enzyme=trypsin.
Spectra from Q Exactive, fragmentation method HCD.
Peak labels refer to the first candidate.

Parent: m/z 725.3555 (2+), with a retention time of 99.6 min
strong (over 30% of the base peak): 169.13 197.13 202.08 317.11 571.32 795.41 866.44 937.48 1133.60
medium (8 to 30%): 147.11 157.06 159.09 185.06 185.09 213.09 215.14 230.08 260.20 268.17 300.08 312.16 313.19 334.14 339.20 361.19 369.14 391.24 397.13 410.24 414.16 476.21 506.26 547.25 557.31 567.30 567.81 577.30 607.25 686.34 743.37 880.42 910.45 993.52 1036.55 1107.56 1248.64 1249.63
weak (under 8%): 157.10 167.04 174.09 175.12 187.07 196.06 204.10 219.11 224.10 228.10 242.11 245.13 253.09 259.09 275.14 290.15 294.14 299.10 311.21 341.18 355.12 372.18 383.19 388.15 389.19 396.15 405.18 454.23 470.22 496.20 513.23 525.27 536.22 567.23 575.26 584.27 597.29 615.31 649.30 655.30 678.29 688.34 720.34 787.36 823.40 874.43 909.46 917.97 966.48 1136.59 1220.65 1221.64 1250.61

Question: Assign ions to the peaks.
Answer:
937.48  y9
866.44  y8
1133.60  y11
317.11  b3
169.13  int(PV-28)
795.41  y7
202.08  b2
197.13  int(PV)
1036.55  y10
268.17  int(PVA)
300.08  b3-17
391.24  y3
397.13  b4-17
577.30  y5
339.20  int(PVAA)
506.26  y4
414.16  b4
185.09  int(DP-28)
185.06  b2-17
1249.63  y12 iso1
312.16  int(DPV)
1248.64  y12
147.11  y1
213.09  int(DP)
567.81  y11^2 iso1
230.08  int(ND)
334.14  int(FAD)
260.20  y2
410.24  int(PVAAA)
313.19  int(VAAA)
567.30  y11^2
557.31  int(PVAAAF)
361.19  int(AAAF)
405.18  int(AFAD)
383.19  int(DPVA)
584.27  b6
496.20  b5-17
513.23  b5
290.15  int(AAF)
299.10  b3-18
655.30  b7
219.11  int(AF)
396.15  b4-18
174.09  a2
187.07  int(AD)

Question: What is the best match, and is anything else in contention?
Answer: SNDPVAAAFADMLK
Match confidence: 0.99

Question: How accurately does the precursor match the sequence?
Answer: The calculated m/z is 725.3558, so the error is -0.4 ppm.